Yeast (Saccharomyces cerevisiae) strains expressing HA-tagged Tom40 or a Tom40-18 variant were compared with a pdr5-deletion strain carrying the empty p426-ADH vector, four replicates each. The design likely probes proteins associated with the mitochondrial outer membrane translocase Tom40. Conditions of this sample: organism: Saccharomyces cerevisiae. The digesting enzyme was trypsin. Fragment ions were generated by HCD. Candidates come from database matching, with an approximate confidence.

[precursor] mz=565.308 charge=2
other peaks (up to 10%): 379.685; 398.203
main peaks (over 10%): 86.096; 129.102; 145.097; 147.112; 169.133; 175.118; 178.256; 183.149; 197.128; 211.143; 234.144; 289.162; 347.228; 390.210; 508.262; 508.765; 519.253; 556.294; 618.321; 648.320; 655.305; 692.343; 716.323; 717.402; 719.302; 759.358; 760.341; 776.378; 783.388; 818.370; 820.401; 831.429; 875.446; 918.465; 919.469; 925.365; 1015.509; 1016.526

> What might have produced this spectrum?
1. IPVQETDISK	almost certain

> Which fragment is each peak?
147.11 [y1] | 234.14 [y2] | 347.23 [y3] | 692.34 [y6] | 820.40 [y7] | 919.47 [y8] | 1016.53 [y9] | 508.77 [y9++] | 211.14 [b2] | 783.39 [b7] | 129.10 [y1-H2O] | 183.15 [a2] | 86.10 [Imm-L/I]
Looks chimeric with: KM[+15.9949]EAQDVVQDDALSK, charge 3, m/z 564.94; its peaks: 648.32 [y6] | 719.30 [b6] | 776.38 [y7] | 818.37 [b7] | 875.45 [y8]